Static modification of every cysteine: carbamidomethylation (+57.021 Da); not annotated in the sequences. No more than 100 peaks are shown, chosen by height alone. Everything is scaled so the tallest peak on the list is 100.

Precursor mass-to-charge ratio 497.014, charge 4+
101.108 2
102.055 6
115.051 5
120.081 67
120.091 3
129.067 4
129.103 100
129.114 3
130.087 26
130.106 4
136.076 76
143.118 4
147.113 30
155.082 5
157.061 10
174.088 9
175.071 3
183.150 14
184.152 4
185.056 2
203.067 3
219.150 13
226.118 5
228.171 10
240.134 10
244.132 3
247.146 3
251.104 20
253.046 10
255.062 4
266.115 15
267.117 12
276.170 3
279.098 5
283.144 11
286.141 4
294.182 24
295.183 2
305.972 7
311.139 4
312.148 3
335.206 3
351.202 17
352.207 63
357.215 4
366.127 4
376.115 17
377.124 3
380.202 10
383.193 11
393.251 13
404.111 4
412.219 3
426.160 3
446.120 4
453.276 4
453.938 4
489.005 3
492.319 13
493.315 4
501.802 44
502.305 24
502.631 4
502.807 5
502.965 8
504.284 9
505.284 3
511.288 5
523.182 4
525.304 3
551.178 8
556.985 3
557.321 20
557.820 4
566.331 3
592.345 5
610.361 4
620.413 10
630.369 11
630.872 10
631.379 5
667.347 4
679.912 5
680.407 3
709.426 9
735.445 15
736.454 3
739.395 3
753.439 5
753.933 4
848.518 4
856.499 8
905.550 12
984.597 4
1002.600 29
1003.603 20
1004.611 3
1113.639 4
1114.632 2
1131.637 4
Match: NSDYFVKEPGLDKVVFK [secure]
PTMs: none
Share of listed intensity explained: 71%
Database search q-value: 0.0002
Protein's organism: Clostridioides difficile
Neutral mass: 1984.027 Da
Stretches of unproven order: N1-D3
Marked peaks: 101.108 imm(K), 102.055 imm(E), 120.081 imm(F), 129.103 y(1)-H2O+, 130.087 y(1)-NH3+, 130.106 y(1)-H2O+ 13C, 136.076 imm(Y), 147.113 y(1)+, 155.082 internal-PG, 174.088 a(2)+, 175.071 internal-SD-CO, 185.056 b(2)-NH3+, 203.067 internal-SD, 219.150 internal-FV-CO, 228.171 internal-VK, 244.132 internal-DK, 247.146 internal-FV, 251.104 internal-DY-CO, 276.170 y(2)-H2O+, 279.098 internal-DY, 283.144 internal-YF-CO, 286.141 internal-GLD, 294.182 y(2)+, 295.183 y(2)+ 13C, 311.139 internal-YF, 357.215 internal-VKE, 383.193 internal-PGLD, 393.251 y(3)+, 412.219 internal-KEPG, 453.276 y(8)++, 492.319 y(4)+, 501.802 y(9)++, 502.305 y(9)++ 13C, 502.631 y(13)+++, 502.807 y(9)++ 13C2, 504.284 internal-FVKE, 505.284 internal-FVKE 13C, 511.288 internal-PGLDK, 556.985 y(14)+++, 557.321 y(10)-H2O++, 557.820 y(10)-H2O++ 13C, 566.331 y(10)++, 610.361 internal-PGLDKV, 620.413 y(5)+, 630.369 y(11)++, 630.872 y(11)++ 13C, 631.379 y(11)++ 13C2, 679.912 y(12)++, 680.407 y(12)++ 13C, 735.445 y(6)+, 736.454 y(6)+ 13C, 753.439 y(13)++, 848.518 y(7)+, 905.550 y(8)+, 984.597 y(9)-H2O+, 1002.600 y(9)+, 1003.603 y(9)+ 13C, 1004.611 y(9)+ 13C2, 1113.639 y(10)-H2O+, 1131.637 y(10)+

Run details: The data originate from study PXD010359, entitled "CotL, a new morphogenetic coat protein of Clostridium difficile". In terms of species, the sample is from Clostridioides difficile 630. Recorded for this sample: strain: 630; material: spores; extract: total spore proteins, urea 8 M. enzyme=trypsin. MS2 spectra: HCD, acquired on Q Exactive HF.